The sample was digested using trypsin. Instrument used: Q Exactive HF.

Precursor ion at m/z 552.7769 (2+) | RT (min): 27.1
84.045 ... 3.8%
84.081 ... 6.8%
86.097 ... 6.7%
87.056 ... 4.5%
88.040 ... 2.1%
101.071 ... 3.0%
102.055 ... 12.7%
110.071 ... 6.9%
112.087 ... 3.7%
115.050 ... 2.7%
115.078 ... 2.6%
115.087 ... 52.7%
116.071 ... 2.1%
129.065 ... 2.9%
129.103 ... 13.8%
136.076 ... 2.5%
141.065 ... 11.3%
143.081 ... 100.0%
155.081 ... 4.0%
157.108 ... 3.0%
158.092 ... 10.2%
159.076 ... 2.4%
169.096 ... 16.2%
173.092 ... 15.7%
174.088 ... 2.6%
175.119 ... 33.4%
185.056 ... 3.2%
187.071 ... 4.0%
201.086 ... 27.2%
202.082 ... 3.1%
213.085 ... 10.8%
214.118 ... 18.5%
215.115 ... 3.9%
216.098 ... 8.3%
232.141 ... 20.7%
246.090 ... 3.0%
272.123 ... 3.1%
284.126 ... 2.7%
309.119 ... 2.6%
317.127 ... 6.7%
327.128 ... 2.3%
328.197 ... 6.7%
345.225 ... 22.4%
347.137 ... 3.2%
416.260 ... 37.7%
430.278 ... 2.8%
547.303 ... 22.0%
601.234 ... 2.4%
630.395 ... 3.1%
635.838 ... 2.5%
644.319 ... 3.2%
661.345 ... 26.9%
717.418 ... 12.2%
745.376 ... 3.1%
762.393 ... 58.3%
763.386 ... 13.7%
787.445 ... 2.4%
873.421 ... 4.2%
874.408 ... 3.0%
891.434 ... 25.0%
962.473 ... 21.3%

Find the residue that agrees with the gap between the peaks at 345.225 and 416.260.
gap=71.035; residue=alanine (A); residue mass=71.037

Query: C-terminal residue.
Arginine, i.e. R.

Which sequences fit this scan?
AAAETNMALGR [99%]

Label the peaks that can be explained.
175.119 -> y1+ | 232.141 -> y2+ | 345.225 -> y3+ | 416.260 -> y4+ | 547.303 -> y5+ | 661.345 -> y6+ | 762.393 -> y7+ | 891.434 -> y8+ | 962.473 -> y9+ | 143.081 -> b2+ | 214.118 -> b3+ | 873.421 -> b9+ | 157.108 -> y1-H2O+ | 158.092 -> y1-NH3+ | 215.115 -> y2-NH3+ | 328.197 -> y3-NH3+ | 644.319 -> y6-NH3+ | 874.408 -> y8-NH3+ | 115.087 -> a2+ | 173.092 -> internal AE-CO | 201.086 -> internal AE | 216.098 -> internal TN | 246.090 -> internal NM | 272.123 -> internal AAE | 317.127 -> internal NMA | 347.137 -> internal TNM | 84.045 -> immonium E-H2O | 86.097 -> immonium L/I | 87.056 -> immonium N | 102.055 -> immonium E | 112.087 -> immonium R-NH3

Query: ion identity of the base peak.
Identity of m/z 143.081: b2+ - the first 2 residues (AA), charge 1+.